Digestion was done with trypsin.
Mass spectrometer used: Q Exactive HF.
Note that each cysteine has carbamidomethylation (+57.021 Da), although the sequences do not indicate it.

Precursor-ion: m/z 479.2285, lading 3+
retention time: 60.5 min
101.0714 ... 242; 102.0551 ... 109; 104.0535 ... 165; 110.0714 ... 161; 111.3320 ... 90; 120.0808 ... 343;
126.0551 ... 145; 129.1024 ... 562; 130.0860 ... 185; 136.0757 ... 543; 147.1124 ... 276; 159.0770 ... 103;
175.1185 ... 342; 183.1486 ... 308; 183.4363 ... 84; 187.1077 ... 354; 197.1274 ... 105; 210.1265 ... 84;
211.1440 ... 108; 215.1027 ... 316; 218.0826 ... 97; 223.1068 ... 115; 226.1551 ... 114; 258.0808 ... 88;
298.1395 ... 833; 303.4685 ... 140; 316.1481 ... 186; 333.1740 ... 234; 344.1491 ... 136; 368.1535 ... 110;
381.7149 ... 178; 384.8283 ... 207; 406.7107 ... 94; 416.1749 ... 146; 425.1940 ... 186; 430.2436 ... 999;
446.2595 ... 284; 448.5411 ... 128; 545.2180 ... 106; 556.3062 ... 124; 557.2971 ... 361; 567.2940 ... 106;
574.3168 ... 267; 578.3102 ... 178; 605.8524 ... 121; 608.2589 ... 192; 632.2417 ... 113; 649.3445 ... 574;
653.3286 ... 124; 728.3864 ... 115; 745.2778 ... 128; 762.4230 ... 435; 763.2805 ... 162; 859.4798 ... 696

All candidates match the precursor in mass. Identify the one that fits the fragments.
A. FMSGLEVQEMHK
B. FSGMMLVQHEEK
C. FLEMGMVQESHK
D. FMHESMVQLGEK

D

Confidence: very strong, 99%
Interpreted peaks: Imm-Q = 101.07 | Imm-E = 102.06 | Imm-M = 104.05 | Imm-H = 110.07 | Imm-F = 120.08 | y1-H2O+ = 129.10 | y1-NH3+ = 130.09 | y1+ = 147.11 | y3-NH3+ = 316.15 | y3+ = 333.17 | b3+ = 416.17 | y4+ = 446.26 | b4+ = 545.22 | y5-H2O+ = 556.31 | y5-NH3+ = 557.30 | y5+ = 574.32 | b5+ = 632.24 | b6-H2O+ = 745.28 | b6+ = 763.28